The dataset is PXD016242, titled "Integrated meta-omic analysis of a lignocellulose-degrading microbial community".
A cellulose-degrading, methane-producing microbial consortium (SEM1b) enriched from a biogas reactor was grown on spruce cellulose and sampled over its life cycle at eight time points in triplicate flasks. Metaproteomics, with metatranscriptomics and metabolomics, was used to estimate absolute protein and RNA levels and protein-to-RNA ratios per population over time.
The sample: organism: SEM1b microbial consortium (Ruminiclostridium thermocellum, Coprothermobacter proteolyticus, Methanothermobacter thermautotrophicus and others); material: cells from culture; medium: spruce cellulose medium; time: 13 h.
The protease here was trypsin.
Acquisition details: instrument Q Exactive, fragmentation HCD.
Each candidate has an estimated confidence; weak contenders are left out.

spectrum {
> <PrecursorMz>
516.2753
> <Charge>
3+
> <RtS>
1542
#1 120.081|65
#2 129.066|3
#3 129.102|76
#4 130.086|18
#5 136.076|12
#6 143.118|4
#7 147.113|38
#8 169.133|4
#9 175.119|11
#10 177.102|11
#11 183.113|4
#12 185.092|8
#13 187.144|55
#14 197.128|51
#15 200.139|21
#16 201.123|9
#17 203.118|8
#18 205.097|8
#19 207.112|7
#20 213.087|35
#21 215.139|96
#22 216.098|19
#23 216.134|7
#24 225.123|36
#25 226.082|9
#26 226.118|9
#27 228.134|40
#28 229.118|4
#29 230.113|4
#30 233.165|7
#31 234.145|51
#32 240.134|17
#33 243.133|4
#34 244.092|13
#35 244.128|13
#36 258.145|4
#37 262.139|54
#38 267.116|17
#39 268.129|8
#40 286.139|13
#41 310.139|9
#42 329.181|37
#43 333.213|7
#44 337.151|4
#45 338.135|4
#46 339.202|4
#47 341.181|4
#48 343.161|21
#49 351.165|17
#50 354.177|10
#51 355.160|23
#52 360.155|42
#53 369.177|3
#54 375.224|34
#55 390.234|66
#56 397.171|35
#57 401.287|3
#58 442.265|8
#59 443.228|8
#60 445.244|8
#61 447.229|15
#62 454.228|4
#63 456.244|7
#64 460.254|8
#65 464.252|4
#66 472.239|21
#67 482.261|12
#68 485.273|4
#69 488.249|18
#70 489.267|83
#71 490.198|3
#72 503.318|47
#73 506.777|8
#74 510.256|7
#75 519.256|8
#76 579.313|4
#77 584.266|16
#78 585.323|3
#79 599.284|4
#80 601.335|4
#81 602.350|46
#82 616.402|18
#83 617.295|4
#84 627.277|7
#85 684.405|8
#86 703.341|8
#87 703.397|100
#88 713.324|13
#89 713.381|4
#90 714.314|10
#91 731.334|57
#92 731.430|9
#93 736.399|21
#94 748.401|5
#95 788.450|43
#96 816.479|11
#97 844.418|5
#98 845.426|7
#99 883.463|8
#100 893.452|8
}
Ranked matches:
* NEKPDFLTINLDK (0.99)
Monoisotopic mass: 1545.8039 Da
Mass error: +0.1 ppm
Explained intensity: 47%
Backbone bonds with an ion: 9 of 12
Protein's organism: Acetivibrio thermocellus
Observed mass: 1545.804 Da
Marked peaks: Imm-F = 120.081, y1-H2O+ = 129.102, y1-NH3+ = 130.086, y1+ = 147.113, a2+ = 216.098, b2-H2O+ = 226.082, b4-H2O++ = 226.118, b2+ = 244.092, y2-H2O+ = 244.128, y2+ = 262.139, int TIN = 329.181, int KPD = 341.181, int NLD = 343.161, b3-H2O+ = 354.177, b3-NH3+ = 355.160, int PDF = 360.155, y3+ = 375.224, int LTIN = 442.265, int INLD = 456.244, y4-NH3+ = 472.239, int KPDF = 488.249, y4+ = 489.267, y10-H2O++ = 579.313, b5+ = 584.266, y5-NH3+ = 585.323, y5+ = 602.350, a6+ = 703.341, y6+ = 703.397, b6-H2O+ = 713.324, b6-NH3+ = 714.314, b6+ = 731.334, y7+ = 816.479, b7+ = 844.418